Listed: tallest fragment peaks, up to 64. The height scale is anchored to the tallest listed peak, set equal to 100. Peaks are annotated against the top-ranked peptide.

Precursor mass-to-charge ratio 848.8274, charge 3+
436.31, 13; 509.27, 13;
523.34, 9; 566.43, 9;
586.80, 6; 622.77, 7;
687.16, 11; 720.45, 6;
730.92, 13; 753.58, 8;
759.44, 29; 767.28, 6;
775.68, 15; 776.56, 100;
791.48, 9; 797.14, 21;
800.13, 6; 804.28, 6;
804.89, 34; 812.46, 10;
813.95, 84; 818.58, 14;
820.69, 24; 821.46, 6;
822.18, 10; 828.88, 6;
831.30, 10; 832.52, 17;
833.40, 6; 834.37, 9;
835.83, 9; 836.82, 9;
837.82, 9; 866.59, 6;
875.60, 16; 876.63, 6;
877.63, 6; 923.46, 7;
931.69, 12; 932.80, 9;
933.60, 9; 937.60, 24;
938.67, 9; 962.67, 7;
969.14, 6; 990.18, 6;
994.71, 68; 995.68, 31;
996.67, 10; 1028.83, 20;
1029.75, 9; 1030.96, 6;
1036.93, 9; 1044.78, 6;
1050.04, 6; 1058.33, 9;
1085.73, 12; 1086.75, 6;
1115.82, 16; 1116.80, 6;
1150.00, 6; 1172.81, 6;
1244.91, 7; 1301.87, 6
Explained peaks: -
Top hit: no confident match
Neutral mass: 2543.460 Da

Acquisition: The sample material stems from Mus musculus. Enzyme: trypsin. Setup: LTQ Orbitrap Elite, CID. Fragment masses are of low resolution, good to about 0.5 m/z.